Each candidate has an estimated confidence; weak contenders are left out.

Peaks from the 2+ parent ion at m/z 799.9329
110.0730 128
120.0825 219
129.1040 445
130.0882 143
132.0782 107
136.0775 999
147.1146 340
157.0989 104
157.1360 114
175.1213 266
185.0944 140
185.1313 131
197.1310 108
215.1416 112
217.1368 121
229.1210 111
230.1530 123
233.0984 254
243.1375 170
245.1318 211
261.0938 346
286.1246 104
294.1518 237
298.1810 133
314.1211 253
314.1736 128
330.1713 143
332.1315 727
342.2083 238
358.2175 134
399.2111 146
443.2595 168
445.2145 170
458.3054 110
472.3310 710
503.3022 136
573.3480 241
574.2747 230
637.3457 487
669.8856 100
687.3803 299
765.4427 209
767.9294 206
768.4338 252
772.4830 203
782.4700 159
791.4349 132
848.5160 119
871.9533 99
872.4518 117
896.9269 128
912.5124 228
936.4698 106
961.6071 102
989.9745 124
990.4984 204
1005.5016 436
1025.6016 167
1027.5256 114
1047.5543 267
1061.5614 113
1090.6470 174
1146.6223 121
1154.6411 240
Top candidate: EMAIELFKPFVM[+15.9949]K (prob. 99%)
Calculated monoisotopic mass: 1597.8248 Da
Share of listed intensity explained: 43%
Cleavages seen: 9 of 12
Observed mass: 1597.851 Da
Order taken from the database: E1-M2, P9-V11
Annotated peaks: {"332.1315": "b3", "637.3457": "y5", "129.1040": "y1-H2O", "261.0938": "b2", "147.1146": "y1", "233.0984": "a2", "314.1211": "b3-H2O", "768.4338": "precursor-CH4SO(2+)+i", "573.3480": "y5-CH4SO", "1154.6411": "y9", "294.1518": "y2", "912.5124": "y7", "120.0825": "imm F", "765.4427": "y6", "767.9294": "precursor-CH4SO(2+)", "1090.6470": "y9-CH4SO", "445.2145": "b4", "1025.6016": "y8", "130.0882": "y1-NH3", "314.1736": "AIE internal", "230.1530": "y2-CH4SO", "848.5160": "y7-CH4SO", "669.8856": "y11(2+)"}

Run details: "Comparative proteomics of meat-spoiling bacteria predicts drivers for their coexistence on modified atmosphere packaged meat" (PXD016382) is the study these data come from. Experimental condition: material: bacterial cells; medium: meat simulation medium; time: exponential growth phase. Digestion of the proteins employed trypsin. Spectra were acquired by HCD fragmentation; the instrument was Q Exactive HF-X.